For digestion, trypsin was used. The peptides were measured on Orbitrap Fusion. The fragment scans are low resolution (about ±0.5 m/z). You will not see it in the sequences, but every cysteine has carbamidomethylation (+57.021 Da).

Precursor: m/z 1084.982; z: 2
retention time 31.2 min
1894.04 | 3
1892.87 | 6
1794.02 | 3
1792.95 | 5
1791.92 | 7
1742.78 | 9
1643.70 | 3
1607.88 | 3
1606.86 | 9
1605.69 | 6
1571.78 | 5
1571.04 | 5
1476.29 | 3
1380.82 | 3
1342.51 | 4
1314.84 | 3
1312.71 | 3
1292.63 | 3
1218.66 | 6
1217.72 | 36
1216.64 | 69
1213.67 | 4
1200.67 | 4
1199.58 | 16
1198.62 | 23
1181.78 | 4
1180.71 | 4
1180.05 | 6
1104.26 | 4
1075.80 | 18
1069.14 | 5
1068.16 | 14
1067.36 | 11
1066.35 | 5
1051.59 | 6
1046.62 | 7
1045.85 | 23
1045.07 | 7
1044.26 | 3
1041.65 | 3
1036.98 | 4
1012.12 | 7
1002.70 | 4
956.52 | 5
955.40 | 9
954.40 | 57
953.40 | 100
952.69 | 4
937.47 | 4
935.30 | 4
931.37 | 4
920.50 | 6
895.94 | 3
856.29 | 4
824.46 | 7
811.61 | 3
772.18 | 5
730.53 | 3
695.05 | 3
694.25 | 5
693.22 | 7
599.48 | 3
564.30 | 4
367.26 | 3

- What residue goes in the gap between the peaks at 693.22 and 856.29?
  The two peaks differ by 163.07; this matches tyrosine (Y), residue mass 163.06.

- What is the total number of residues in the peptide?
  Residues: 19.

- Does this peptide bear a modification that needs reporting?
  No modifications to list.

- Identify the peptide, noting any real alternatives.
  VTILTADNQEMPYEGETEE
Confidence: 99%
Alternative assignments: n/a

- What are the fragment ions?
  564.30 (y5), 599.48 (b6), 693.22 (y6), 811.61 (b8-NH3), 856.29 (y7), 935.30 (y8-H2O), 953.40 (y8), 954.40 (y8 M+1), 1066.35 (y9-H2O), 1067.36 (b10-H2O or y9-NH3), 1075.80 (prec-H2O(2+)), 1198.62 (b11-H2O), 1213.67 (y10), 1216.64 (b11), 1217.72 (b11 M+1), 1605.69 (b14), 1742.78 (y15), 1791.92 (b16), 1792.95 (b16 M+1), 1892.87 (b17), 1894.04 (b17 M+1)

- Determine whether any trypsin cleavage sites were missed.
  No missed sites.

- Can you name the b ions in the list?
  b6, b11, b14, b16 and b17.

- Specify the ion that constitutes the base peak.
  The m/z 953.40 peak is y8, meaning the last 8 residues (PYEGETEE), charge 1+.

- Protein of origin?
  Exodeoxyribonuclease 7 small subunit (xseB, A0A1H0LVB9), residues 55 to 73.